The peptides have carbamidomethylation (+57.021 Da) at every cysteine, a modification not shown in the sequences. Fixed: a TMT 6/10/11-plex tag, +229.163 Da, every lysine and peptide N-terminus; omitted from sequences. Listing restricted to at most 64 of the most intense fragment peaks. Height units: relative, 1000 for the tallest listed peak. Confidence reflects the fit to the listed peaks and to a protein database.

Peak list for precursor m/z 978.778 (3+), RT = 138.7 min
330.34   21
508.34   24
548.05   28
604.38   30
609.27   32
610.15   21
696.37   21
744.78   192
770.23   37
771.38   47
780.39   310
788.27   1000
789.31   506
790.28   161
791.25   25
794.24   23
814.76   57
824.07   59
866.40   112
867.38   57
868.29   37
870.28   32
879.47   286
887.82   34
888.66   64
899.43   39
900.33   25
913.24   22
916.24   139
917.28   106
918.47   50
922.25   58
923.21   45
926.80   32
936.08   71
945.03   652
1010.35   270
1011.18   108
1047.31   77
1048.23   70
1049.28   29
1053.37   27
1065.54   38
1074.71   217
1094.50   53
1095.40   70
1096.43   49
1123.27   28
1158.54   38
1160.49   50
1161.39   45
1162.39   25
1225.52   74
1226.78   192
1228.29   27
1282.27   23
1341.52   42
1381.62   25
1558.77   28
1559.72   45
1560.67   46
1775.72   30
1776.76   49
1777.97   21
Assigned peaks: 788.27 y8, 916.24 y9, 1047.31 y10, 1160.49 y11, 508.34 b2, 609.27 b3, 696.37 b4, 866.40 b6, 1094.50 b8, 1225.52 b9, 744.78 b11 2+, 1558.77 b12, 887.82 b14 2+, 1010.35 b16 2+, 770.23 y8-H2O, 789.31 y8 isotope, 867.38 b6 isotope, 1161.39 y11 isotope
Candidates:
- MFTSGIDLMDM(+15.99)ASELMQPSGDDAAR (moderate, 75%)
- MFTSGIDLM(+15.99)DMASELMQPSGDDAAR (very low, 25%)
The site of the modification is ambiguous.
Organism: Mus musculus
Neutral mass: 2933.312 Da

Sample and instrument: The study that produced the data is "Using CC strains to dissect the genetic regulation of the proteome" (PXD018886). Sample origin: Mus musculus. Sample details: material: liver; strain: Collaborative Cross inbred strains (mixed); mixed: 10 Collaborative Cross mice of both sexes plus pooled reference channel. Proteins were cut into peptides with trypsin. Peptides were fragmented with CID and the spectra were recorded on Orbitrap Fusion Lumos. The fragment scans are low resolution (about ±0.5 m/z).